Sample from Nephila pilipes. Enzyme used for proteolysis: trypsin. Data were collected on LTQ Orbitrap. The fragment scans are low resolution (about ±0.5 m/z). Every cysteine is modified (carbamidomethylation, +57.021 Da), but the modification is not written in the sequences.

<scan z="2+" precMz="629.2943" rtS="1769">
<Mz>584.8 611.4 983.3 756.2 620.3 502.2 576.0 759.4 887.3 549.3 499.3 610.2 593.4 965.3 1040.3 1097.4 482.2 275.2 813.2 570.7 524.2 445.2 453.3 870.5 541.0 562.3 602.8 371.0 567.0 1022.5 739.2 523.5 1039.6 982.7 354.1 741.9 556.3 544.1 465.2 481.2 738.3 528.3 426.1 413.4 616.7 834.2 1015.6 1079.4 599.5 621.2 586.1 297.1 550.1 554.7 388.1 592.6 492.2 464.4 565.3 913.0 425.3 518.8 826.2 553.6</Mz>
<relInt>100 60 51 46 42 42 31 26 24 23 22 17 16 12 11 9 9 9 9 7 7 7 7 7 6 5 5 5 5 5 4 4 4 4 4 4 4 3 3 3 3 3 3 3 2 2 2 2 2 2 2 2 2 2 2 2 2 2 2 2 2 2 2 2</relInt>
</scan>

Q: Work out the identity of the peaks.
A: {"y(4)": 275.2, "y(5)": 388.1, "y(6)": 445.2, "y(7)": 502.2, "y(9)": 759.4, "y(10)": 887.3, "b(5)": 499.3, "b(7)": 756.2, "b(8)": 813.2, "b(10)": 983.3, "b(11)": 1040.3, "b(12)": 1097.4, "b(4)-NH3": 354.1, "b(5)-H2O": 481.2, "b(5)-NH3": 482.2, "b(6)-H2O": 610.2, "b(7)-H2O": 738.3, "b(7)-NH3": 739.2, "b(10)-H2O": 965.3, "b(11)-H2O": 1022.5, "b(12)-H2O": 1079.4, "precursor-H2O^2": 620.3}

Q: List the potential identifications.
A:
#1 GQGQQEQGGLGGAA, probability 99%

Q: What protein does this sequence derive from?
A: Major ampullate spidroin 2A variant 3 (MaSp2A3, A0A8X6QY56), residues 569 to 582; the same sequence is also encoded elsewhere (other genes: 1).

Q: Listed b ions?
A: b5, b7, b8, b10, b11 and b12.

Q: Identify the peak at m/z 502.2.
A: m/z: 502.2 | Ion: y(7) | Description: the last 7 residues (GGLGGAA), charge 1+

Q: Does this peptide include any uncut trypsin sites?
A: No, none.